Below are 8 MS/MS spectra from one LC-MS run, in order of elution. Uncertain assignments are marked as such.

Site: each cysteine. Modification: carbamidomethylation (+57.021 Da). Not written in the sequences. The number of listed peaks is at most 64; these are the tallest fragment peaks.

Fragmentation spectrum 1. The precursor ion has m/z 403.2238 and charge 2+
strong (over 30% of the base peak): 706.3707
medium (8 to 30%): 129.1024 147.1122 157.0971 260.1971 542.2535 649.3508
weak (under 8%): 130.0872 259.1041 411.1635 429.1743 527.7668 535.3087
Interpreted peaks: 129.1024 = a2, 130.0872 = y1-NH3, 147.1122 = y1, 157.0971 = b2, 259.1041 = int GGGS, 260.1971 = y2, 535.3087 = y5, 649.3508 = y7, 706.3707 = y8
Ranked matches:
#1 VGGGSSTIK: near certain, 99%
Modifications: none | Precursor mass error: -1.3 ppm | Bond coverage: 5 of 8 | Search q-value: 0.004

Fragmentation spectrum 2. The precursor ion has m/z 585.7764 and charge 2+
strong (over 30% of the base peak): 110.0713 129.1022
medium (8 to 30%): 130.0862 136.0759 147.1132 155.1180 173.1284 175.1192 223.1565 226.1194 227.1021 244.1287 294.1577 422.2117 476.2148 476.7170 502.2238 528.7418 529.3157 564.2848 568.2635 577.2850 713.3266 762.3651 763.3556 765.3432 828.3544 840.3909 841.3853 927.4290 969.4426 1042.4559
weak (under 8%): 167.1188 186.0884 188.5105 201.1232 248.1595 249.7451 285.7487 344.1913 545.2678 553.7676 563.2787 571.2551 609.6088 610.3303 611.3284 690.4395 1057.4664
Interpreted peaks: 129.1022 = y1-H2O, 130.0862 = y1-NH3, 136.0759 = Y immonium, 147.1132 = y1, 226.1194 = b2-H2O, 227.1021 = b2-NH3, 244.1287 = b2, 344.1913 = y3-CH4SO, 571.2551 = y4, 713.3266 = y6, 763.3556 = b7, 828.3544 = y7, 927.4290 = y8, 1042.4559 = y9
Ranked matches:
#1 KDVDAAYM(+15.99)NK: very likely, 85%
Modifications: oxidation on M8 | Precursor mass error: -0.4 ppm | Bond coverage: 7 of 9

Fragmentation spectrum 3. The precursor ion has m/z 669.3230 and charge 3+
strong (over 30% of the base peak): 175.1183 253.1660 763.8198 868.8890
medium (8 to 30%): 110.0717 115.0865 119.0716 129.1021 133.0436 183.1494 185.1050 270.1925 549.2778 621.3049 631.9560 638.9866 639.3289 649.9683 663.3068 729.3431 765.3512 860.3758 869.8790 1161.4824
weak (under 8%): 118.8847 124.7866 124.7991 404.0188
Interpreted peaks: 133.0436 = C(cam) immonium, 175.1183 = y1, 253.1660 = b2-NH3, 270.1925 = b2, 549.2778 = y4, 621.3049 = b11^2+, 729.3431 = b13^2+, 763.8198 = y13^2+, 765.3512 = y6, 860.3758 = y15-NH3^2+, 868.8890 = y15^2+
Ranked matches:
#1 LRPIGASCRDDSECITR: very likely, 90%
Modifications: only the fixed ones | Precursor mass error: +0.1 ppm | Bond coverage: 5 of 16 | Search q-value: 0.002 | Taxon: Homo sapiens

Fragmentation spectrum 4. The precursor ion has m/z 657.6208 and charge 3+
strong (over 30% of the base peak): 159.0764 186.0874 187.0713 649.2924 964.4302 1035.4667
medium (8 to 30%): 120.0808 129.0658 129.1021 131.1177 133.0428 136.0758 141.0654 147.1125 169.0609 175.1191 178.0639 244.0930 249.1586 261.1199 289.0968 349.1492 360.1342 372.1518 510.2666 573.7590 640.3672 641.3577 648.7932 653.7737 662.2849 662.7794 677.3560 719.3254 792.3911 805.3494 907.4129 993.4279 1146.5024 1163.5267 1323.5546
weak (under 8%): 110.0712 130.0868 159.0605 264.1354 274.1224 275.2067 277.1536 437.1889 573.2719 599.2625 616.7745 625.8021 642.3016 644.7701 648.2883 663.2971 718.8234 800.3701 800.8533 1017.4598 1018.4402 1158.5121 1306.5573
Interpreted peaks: 129.0658 = int AG, 129.1021 = y1-H2O, 130.0868 = y1-NH3, 133.0428 = C(cam) immonium, 136.0758 = Y immonium, 147.1125 = y1, 159.0764 = a2, 169.0609 = b2-H2O, 186.0874 = int GQ, 187.0713 = b2, 244.0930 = b3, 249.1586 = int YL-CO, 274.1224 = int LC, 275.2067 = y2, 277.1536 = int YL, 289.0968 = int CQ, 349.1492 = int GQY, 360.1342 = int CQA, 372.1518 = b4, 573.7590 = y11-NH3^2+, 653.7737 = y12-NH3^2+, 662.2849 = y12^2+, 677.3560 = y6, 718.8234 = y13^2+, 719.3254 = y13^2+ M+1, 792.3911 = y7, 907.4129 = y8, 964.4302 = y9, 1017.4598 = y10-H2O, 1018.4402 = y10-NH3, 1035.4667 = y10, 1146.5024 = y11-NH3, 1163.5267 = y11, 1323.5546 = y12
Ranked matches:
#1 DAGQYLCQAGDDSNSNKK: near certain, 99%
Modifications: only the fixed ones | Precursor mass error: -1.5 ppm | Bond coverage: 13 of 17 | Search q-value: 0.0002 | Taxon: Homo sapiens

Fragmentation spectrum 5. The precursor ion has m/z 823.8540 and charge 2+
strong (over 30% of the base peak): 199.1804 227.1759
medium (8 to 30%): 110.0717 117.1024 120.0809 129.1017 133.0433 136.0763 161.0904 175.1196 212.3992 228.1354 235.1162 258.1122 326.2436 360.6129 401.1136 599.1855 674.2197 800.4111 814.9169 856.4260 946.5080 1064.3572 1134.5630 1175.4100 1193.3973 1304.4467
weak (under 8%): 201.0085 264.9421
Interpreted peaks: 110.0717 = H immonium, 133.0433 = C(cam) immonium, 199.1804 = a2, 227.1759 = b2, 228.1354 = int VQ, 326.2436 = b3, 674.2197 = y6, 1064.3572 = y9, 1193.3973 = y10
Ranked matches:
#1 LLVQECMVHDCADG: very likely, 90%
Modifications: only the fixed ones | Precursor mass error: +2.2 ppm | Bond coverage: 5 of 13 | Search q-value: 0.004 | Taxon: Homo sapiens

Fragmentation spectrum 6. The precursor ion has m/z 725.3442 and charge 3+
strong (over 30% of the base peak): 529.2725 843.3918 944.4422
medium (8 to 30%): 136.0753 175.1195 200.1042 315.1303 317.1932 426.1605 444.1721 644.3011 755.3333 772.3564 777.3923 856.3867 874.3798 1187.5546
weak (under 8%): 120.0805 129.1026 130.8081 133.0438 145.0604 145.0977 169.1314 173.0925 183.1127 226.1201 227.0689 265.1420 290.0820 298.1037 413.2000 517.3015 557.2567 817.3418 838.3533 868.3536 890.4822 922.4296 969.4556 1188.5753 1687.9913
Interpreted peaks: 145.0604 = int GS, 145.0977 = int TA-CO, 173.0925 = int TA, 175.1195 = y1, 200.1042 = int AQ, 227.0689 = b2-H2O, 265.1420 = y5^2+, 298.1037 = b3-H2O, 315.1303 = int DAQ, 317.1932 = y3, 413.2000 = y8-H2O^2+, 426.1605 = b4-H2O, 444.1721 = b4, 529.2725 = y5, 557.2567 = b5, 644.3011 = y6, 772.3564 = y7, 843.3918 = y8, 874.3798 = b8, 944.4422 = y9, 969.4556 = b9-H2O, 1187.5546 = y12
Ranked matches:
#1 EDAQIN(+0.98)TTIGSVTAQDPDAAR: very likely, 90%
Modifications: deamidation on N6 | Precursor mass error: -1.2 ppm | Bond coverage: 11 of 20 | Taxon: Homo sapiens

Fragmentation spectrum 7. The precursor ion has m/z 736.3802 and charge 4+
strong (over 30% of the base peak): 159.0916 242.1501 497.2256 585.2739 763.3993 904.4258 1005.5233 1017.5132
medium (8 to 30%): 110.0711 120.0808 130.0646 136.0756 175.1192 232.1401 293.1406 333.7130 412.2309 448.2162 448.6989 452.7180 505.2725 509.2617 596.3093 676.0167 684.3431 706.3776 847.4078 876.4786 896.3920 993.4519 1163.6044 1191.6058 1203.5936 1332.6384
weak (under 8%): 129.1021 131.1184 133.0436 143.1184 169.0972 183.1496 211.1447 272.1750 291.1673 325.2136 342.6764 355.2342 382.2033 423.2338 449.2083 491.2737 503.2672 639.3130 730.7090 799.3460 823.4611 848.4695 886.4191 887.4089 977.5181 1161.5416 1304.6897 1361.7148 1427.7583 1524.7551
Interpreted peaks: 110.0711 = H immonium, 120.0808 = F immonium, 133.0436 = C(cam) immonium, 136.0756 = Y immonium, 175.1192 = y1, 242.1501 = b2, 355.2342 = b3, 423.2338 = y3, 448.6989 = y7^2+, 497.2256 = y8^2+, 639.3130 = y5, 799.3460 = y6, 896.3920 = y7, 993.4519 = y8, 1161.5416 = y10
Ranked matches:
#1 LQLPLGFLYVHHTYVPAPPCTDFTR: very likely, 90%
Modifications: only the fixed ones | Precursor mass error: -1.1 ppm | Bond coverage: 9 of 24 | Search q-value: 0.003 | Taxon: Homo sapiens

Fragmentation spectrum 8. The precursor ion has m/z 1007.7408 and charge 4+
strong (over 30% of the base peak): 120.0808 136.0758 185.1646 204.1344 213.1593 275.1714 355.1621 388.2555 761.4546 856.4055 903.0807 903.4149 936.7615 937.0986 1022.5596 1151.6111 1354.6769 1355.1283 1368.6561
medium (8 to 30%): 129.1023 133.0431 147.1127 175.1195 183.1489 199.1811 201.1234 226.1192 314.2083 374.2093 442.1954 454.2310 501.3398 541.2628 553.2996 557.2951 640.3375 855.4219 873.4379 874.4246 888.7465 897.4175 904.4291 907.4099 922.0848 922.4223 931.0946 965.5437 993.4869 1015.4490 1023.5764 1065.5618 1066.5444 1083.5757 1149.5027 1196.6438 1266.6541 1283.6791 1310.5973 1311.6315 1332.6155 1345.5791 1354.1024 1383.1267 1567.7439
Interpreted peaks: 120.0808 = F immonium, 129.1023 = y1-H2O, 133.0431 = C(cam) immonium, 136.0758 = Y immonium, 147.1127 = y1, 199.1811 = a2, 201.1234 = int LS, 204.1344 = y2, 226.1192 = int PQ, 275.1714 = y3, 314.2083 = int ILS, 355.1621 = int PQE, 374.2093 = int PYL, 388.2555 = y4, 442.1954 = int SPQE, 454.2310 = int PQEV, 501.3398 = y5, 553.2996 = int PQEVV, 557.2951 = b5, 761.4546 = y7, 855.4219 = b8-H2O, 856.4055 = b8-NH3, 873.4379 = b8, 965.5437 = y9, 1022.5596 = y10, 1065.5618 = b10-H2O, 1066.5444 = b10-NH3, 1083.5757 = b10, 1151.6111 = y11, 1196.6438 = b11, 1266.6541 = b12-NH3, 1283.6791 = b12, 1311.6315 = y12, 1368.6561 = y13, 1567.7439 = y15
Ranked matches:
#1 ILTNN(+0.98)SQTPILSPQEVVSCSQYAQGCEGGFPYLIAGK: toss-up, 55%
#2 ILTN(+0.98)NSQTPILSPQEVVSCSQYAQGCEGGFPYLIAGK: long shot, 30%
These differ only in where the modification sits.
Taxon: Homo sapiens

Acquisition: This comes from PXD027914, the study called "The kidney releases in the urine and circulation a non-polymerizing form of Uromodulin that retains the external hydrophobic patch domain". This sample is of Homo sapiens origin. Protein cleavage by trypsin. Ions fragmented via HCD.